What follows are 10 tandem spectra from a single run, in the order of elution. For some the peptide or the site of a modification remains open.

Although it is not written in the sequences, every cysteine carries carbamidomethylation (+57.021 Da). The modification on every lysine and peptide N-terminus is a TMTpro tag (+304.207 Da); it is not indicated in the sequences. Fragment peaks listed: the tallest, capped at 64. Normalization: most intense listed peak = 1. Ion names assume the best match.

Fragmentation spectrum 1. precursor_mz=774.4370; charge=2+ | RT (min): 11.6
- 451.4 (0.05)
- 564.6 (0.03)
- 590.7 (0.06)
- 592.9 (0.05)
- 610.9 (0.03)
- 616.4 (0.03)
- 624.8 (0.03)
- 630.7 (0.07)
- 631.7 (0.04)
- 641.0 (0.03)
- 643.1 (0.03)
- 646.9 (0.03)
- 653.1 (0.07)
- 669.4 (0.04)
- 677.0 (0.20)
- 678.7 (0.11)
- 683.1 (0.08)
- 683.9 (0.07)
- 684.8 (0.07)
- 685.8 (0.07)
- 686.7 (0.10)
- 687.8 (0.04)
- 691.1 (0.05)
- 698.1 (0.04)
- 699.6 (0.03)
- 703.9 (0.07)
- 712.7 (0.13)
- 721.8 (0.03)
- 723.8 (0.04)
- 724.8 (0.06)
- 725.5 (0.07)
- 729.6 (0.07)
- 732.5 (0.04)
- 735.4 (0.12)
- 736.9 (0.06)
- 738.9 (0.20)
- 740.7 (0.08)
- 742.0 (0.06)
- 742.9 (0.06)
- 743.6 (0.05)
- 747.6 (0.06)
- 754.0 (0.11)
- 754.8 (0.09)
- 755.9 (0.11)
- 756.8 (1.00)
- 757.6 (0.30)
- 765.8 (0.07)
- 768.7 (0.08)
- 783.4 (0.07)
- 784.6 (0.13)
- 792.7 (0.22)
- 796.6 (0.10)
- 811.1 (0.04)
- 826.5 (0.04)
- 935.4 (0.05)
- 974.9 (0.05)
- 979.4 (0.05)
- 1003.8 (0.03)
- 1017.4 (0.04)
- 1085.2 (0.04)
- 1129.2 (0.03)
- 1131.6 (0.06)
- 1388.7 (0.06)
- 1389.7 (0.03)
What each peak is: -
Putative peptide: unknown

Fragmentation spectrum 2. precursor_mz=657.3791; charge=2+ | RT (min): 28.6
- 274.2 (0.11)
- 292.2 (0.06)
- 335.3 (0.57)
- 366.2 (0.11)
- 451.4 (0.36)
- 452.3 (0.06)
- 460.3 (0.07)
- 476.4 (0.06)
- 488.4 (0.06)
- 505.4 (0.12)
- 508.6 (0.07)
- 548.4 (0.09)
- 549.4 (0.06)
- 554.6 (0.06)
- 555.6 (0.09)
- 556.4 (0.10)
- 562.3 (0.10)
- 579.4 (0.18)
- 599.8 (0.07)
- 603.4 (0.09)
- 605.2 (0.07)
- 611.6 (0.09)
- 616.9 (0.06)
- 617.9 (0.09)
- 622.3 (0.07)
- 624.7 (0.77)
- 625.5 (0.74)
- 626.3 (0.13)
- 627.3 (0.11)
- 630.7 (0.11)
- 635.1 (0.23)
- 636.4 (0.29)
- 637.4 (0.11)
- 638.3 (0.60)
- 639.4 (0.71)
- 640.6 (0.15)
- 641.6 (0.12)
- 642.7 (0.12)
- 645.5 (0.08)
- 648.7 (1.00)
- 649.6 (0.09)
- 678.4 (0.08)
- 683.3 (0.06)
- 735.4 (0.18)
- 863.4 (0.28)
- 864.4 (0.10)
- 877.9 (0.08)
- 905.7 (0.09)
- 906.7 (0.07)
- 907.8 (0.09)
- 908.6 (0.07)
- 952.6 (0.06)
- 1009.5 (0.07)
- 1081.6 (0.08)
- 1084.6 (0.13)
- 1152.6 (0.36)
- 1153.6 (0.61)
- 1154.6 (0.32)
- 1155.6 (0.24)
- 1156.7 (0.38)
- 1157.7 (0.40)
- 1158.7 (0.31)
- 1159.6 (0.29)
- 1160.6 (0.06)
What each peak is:
* 451.4 = y(1)
* 452.3 = y(1) iso1
* 579.4 = b(3)
* 636.4 = y(3)
* 637.4 = y(3) iso1
* 648.7 = precursor-H2O^2
* 678.4 = b(4)
* 735.4 = y(4)
* 863.4 = b(6)
* 864.4 = b(6) iso1
* 952.6 = y(6)
Putative peptide: GCGVQGK, probability 0.50

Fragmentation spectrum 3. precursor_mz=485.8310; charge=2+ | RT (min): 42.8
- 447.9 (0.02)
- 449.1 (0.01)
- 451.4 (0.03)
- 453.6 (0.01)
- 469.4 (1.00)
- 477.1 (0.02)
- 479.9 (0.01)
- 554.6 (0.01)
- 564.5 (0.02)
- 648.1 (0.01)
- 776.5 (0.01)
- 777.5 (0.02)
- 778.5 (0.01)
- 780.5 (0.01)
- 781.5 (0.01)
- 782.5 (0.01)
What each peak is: -
Putative peptide: no reliable match

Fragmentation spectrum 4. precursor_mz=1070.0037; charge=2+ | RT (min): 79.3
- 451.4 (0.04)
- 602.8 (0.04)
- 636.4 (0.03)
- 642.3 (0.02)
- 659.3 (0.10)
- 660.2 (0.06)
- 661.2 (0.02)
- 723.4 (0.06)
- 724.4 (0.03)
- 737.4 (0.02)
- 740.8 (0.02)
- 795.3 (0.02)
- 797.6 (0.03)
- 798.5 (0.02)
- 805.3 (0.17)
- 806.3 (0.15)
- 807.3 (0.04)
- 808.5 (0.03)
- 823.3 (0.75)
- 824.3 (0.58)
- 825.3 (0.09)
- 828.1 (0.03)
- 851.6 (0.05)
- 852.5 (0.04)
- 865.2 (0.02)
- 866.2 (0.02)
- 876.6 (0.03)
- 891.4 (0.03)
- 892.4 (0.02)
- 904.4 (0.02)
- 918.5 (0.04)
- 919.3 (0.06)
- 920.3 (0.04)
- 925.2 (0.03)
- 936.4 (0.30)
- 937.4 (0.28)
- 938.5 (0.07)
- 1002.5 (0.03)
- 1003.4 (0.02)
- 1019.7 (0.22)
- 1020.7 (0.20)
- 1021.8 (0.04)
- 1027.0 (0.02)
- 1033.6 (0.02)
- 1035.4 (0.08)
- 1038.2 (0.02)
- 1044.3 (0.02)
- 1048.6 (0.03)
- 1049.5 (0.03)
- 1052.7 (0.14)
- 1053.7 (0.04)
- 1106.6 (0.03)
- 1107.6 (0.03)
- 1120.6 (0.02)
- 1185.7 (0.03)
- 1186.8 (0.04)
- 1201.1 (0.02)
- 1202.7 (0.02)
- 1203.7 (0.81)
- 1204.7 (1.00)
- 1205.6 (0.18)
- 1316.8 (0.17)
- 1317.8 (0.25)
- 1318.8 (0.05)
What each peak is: -
Putative peptide: no confident match

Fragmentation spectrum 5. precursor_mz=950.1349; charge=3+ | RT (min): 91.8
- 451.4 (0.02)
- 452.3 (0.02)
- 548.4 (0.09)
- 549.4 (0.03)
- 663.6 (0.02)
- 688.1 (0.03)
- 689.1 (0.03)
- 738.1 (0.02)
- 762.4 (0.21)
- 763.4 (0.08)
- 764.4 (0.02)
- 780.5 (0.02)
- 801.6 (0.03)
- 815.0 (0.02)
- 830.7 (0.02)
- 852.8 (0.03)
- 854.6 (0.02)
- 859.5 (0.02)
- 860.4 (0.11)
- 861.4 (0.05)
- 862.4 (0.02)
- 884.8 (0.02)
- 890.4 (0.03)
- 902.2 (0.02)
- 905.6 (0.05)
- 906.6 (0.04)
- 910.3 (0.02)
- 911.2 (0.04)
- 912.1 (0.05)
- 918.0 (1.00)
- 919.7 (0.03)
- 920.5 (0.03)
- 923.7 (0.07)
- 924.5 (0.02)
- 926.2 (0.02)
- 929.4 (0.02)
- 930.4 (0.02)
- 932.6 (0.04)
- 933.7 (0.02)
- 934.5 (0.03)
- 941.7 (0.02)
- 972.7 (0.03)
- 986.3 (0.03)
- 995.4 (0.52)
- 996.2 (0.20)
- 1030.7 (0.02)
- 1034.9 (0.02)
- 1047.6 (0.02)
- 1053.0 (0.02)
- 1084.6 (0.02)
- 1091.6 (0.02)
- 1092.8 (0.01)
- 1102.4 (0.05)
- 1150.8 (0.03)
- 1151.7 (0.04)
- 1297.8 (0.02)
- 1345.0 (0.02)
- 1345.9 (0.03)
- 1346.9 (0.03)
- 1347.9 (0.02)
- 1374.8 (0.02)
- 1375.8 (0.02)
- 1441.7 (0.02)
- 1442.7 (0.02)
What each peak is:
* 548.4 = y(2)
* 549.4 = y(2) iso1
* 688.1 = y(10)^2
* 689.1 = b(10)-H3PO4^2
* 762.4 = b(4)-H3PO4
* 763.4 = b(4)-H3PO4 iso1
* 815.0 = b(12)^2
* 830.7 = b(13)-H3PO4^2
* 860.4 = b(4)
* 861.4 = b(4) iso1
* 905.6 = y(5)
* 923.7 = b(15)-H3PO4^2
* 995.4 = y(16)^2
* 1102.4 = b(18)-H3PO4^2
Putative peptide: CLS[+79.9663]DPGPHPEPGEGEPFIPK, probability 0.95

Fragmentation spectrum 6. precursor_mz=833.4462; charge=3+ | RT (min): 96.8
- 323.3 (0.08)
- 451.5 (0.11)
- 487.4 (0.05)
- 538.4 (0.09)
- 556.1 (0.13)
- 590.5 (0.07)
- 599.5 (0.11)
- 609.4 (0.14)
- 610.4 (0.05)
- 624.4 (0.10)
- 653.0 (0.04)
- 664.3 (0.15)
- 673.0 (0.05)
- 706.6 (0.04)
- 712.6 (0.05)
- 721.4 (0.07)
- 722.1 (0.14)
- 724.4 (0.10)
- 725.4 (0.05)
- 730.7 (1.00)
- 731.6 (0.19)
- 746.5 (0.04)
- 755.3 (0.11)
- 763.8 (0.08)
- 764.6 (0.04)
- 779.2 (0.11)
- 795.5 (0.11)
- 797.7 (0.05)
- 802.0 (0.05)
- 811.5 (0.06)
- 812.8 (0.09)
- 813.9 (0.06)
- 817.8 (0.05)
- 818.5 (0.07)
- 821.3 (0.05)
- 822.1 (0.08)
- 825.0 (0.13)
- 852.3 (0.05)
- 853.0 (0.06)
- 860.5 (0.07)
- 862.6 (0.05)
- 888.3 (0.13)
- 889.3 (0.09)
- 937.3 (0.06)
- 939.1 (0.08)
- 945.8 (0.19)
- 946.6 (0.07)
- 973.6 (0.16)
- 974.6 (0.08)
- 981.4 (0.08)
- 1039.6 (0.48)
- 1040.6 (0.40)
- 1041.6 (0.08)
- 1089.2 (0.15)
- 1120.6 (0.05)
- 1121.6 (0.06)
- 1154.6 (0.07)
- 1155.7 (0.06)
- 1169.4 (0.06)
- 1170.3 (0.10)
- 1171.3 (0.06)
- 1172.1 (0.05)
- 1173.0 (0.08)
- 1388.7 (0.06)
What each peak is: -
Putative peptide: not identified

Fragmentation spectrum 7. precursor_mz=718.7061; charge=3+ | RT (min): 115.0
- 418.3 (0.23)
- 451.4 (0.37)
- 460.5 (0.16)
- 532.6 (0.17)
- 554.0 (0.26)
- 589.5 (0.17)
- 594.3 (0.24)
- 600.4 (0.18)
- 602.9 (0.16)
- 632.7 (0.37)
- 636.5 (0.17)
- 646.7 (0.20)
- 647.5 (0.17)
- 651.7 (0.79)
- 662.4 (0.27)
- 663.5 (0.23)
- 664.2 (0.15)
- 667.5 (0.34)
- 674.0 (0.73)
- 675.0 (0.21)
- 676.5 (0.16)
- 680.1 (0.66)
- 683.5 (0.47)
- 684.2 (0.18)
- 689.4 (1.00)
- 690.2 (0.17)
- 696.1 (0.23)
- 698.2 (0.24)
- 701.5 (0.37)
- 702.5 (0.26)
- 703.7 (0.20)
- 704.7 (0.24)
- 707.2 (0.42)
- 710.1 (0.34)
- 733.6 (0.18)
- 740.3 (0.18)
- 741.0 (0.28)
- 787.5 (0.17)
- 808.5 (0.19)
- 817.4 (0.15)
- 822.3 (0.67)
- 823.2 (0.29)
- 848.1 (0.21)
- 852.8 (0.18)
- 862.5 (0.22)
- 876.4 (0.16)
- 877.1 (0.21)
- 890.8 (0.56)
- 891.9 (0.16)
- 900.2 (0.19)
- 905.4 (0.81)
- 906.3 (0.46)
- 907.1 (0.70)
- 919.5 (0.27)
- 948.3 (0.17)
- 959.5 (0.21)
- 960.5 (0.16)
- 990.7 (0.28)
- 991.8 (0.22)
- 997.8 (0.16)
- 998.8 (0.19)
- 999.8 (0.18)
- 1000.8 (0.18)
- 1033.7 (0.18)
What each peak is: -
Putative peptide: unassigned

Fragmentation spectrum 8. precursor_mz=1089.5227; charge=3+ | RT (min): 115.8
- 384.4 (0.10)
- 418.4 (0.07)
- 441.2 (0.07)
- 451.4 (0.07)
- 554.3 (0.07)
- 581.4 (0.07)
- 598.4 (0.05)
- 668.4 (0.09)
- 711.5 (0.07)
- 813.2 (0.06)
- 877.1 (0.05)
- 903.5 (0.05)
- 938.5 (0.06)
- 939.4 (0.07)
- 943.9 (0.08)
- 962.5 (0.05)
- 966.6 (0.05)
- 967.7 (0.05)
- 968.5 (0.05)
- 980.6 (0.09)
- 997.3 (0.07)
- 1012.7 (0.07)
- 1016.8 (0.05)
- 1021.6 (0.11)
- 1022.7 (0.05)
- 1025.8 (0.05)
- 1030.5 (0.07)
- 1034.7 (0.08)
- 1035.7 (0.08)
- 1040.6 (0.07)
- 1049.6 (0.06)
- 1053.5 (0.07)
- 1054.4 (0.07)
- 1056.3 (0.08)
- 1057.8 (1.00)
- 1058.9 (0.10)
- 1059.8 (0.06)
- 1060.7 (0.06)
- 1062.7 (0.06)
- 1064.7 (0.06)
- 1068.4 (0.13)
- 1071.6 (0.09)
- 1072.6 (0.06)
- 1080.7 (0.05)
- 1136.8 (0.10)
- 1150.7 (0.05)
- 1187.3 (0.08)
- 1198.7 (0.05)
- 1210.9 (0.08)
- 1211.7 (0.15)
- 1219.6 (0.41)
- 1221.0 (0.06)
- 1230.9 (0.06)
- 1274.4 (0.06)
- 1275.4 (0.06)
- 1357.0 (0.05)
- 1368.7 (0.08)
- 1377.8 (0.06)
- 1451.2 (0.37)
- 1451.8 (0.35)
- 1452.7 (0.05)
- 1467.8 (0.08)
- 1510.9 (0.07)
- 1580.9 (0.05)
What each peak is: -
Putative peptide: no confident match

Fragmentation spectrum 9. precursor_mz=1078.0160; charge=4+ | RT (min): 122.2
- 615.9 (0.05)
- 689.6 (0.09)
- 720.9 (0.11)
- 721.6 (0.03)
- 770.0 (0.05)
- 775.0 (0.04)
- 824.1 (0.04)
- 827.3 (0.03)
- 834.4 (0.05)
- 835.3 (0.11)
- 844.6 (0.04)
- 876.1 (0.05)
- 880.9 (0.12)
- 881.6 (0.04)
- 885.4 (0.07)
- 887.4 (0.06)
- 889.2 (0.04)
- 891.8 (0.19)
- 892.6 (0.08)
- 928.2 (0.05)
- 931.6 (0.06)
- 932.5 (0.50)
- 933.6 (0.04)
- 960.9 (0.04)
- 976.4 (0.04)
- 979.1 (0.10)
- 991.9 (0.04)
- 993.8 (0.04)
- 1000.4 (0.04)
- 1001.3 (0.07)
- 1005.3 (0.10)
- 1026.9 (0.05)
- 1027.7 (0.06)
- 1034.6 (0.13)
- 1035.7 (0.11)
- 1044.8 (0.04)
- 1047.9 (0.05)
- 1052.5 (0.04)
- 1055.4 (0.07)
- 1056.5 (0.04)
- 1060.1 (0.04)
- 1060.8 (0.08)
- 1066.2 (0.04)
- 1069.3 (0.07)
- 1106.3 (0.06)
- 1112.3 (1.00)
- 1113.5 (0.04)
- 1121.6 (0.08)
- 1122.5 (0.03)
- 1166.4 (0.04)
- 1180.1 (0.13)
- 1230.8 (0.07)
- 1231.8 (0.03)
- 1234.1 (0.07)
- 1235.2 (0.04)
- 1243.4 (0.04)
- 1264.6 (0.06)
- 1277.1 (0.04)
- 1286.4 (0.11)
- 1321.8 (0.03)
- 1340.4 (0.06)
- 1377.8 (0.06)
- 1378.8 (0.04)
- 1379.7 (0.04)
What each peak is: -
Putative peptide: unidentified

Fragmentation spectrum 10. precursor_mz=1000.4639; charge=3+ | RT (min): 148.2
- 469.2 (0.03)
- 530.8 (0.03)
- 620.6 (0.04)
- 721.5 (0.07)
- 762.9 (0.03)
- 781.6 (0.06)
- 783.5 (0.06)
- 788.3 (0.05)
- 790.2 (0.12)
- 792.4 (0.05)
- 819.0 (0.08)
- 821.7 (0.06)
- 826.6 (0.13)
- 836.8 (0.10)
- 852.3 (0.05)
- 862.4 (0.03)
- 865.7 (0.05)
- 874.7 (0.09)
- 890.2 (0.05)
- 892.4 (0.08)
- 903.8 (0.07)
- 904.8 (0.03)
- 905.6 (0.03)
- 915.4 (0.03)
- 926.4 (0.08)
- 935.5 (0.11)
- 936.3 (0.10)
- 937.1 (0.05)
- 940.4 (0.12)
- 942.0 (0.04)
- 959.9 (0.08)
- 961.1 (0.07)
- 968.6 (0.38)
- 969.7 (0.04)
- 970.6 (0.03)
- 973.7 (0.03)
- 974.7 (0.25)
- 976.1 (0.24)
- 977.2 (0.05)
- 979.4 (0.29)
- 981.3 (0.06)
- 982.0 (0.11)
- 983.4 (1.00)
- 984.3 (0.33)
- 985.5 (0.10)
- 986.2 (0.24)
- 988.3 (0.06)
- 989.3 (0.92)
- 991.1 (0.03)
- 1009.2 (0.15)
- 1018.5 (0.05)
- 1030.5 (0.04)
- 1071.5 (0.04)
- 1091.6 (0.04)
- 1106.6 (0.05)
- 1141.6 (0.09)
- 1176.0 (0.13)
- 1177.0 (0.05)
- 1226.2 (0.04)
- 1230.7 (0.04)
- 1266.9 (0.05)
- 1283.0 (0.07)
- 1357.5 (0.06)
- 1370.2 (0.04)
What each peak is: -
Putative peptide: unidentified

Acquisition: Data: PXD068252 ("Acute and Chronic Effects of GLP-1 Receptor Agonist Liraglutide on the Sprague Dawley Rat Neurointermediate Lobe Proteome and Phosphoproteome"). The sample material stems from Rattus norvegicus. The sample: material: neurointermediate lobe of pituitary; strain: Sprague Dawley; fraction: 12. enzyme=trypsin. Which instrument and fragmentation? Orbitrap Fusion Lumos and CID. Fragment m/z values are accurate only to about 0.5.